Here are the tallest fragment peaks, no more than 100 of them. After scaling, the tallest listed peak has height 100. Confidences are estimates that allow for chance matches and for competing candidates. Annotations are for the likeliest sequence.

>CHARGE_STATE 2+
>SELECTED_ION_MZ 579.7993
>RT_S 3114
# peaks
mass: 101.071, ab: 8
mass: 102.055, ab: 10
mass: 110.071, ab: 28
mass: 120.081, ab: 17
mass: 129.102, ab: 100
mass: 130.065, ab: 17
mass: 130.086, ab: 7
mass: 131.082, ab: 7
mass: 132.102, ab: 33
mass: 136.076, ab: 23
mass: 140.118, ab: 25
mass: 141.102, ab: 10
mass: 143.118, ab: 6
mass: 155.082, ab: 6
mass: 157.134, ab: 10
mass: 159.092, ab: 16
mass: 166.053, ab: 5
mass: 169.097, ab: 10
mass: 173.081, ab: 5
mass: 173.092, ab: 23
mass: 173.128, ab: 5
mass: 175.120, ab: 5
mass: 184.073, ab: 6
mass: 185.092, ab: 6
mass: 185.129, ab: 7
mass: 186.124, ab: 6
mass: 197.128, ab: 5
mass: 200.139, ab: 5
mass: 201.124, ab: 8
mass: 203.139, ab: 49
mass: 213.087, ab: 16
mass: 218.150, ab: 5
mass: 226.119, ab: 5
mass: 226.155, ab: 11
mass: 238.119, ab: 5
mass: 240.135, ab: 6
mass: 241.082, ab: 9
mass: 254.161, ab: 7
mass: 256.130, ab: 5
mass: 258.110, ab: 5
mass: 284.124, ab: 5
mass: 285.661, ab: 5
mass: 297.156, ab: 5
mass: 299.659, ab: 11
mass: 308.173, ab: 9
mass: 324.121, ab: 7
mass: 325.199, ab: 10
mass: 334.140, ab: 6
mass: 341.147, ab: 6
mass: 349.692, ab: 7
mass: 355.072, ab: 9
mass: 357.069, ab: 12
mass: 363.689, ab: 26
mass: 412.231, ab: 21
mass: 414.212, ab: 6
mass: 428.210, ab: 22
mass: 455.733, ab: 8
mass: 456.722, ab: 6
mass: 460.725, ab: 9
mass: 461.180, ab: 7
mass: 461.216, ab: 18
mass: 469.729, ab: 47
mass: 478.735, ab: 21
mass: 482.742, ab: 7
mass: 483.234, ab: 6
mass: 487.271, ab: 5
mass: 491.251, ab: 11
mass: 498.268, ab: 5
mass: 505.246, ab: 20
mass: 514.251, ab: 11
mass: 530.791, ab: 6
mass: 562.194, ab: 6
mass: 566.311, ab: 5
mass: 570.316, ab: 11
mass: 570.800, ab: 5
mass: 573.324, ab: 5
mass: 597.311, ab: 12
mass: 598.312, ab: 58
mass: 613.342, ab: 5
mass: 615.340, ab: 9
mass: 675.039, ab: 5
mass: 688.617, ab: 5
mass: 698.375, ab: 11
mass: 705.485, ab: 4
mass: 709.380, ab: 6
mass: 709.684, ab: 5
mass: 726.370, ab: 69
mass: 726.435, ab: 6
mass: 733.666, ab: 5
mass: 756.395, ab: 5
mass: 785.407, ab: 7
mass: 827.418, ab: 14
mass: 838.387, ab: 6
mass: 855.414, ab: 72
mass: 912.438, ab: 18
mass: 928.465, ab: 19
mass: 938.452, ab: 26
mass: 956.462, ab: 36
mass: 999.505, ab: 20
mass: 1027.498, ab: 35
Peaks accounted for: 132.102 y1 +L, 203.139 y2 +A, 254.161 b2 +RP, 325.199 b3 +A, 412.231 b4 +S, 598.312 b5 +W, 299.659 b5^2+, 726.370 b6 +Q, 363.689 b6^2+, 855.414 b7 +E, 428.210 b7^2+, 956.462 b8 +T, 478.735 b8^2+, 1027.498 b9 +A, 514.251 b9^2+, 185.129 y2-H2O, 308.173 b3-NH3, 838.387 b7-NH3, 938.452 b8-H2O, 469.729 b8-H2O^2+, 505.246 b9-H2O^2+, 570.316 a5, 698.375 a6, 827.418 a7, 928.465 a8, 999.505 a9, 570.800 p-H2O^2+, 141.102 internal PA-CO, 155.082 internal TA-H2O, 169.097 internal PA, 173.092 internal TA, 238.119 internal PAS-H2O, 256.130 internal PAS, 258.110 internal QE, 101.071 immonium Q, 102.055 immonium E, 159.092 immonium W
Possible identities:
  RPASWQETAL | 0.99
Modified residues: none | Chemical formula: C51H79N15O16 | Mass error: +1.0 ppm | Matched intensity: 56% | Backbone bonds with an ion: 8 of 9 | Protein match: C-Jun-amino-terminal kinase-interacting protein 2 (MAPK8IP2, Q13387) | Protein positions: 162-171 | Organism: Homo sapiens | Observed mass: 1157.584 Da

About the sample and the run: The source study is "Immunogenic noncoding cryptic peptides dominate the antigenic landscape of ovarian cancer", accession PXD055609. The material is from Homo sapiens. The sample: clinical group: metastatic ovarian cancer; extract: HLA class I immunopeptidome. No enzymatic digestion preceded the measurement of these peptides. How were the spectra acquired? On Orbitrap Eclipse, using HCD.